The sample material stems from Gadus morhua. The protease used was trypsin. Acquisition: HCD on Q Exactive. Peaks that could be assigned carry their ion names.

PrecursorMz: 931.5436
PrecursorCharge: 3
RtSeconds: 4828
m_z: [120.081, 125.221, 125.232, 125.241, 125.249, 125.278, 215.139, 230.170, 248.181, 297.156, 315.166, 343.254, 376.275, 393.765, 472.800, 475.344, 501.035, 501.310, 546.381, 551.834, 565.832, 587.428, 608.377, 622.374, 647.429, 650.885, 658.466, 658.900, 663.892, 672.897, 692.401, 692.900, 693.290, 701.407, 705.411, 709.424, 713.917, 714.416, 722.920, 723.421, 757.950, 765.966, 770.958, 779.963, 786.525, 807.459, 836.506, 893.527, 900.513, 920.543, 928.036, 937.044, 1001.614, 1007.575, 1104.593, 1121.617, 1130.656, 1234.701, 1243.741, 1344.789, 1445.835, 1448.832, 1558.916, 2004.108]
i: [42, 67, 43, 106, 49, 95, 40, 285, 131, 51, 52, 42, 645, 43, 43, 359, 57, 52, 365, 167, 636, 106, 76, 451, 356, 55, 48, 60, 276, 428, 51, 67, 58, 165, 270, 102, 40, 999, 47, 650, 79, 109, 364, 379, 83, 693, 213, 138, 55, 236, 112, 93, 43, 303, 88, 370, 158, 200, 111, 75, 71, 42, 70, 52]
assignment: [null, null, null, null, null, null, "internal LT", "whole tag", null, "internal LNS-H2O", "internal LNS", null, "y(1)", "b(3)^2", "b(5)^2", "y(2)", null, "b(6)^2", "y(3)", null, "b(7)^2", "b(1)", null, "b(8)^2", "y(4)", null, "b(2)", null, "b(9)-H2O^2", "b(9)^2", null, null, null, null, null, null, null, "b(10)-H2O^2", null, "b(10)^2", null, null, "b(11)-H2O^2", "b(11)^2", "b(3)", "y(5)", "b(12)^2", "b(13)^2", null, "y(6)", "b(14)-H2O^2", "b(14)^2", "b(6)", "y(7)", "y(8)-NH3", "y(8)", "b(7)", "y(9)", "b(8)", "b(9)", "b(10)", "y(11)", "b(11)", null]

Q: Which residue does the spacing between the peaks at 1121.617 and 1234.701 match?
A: Subtraction gives 113.084, which matches the residue mass of leucine or isoleucine (L/I) (113.084).

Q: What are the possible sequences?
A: (+229.16)-K(+229.16)AQGTGELTTLLNSIC(+57.02)TAVK(+229.16)
Confidence: 99%

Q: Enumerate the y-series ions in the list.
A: y1, y2, y3, y4, y5, y6, y7, y8, y9 and y11.

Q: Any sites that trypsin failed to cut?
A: Total missed: 1 (after K1).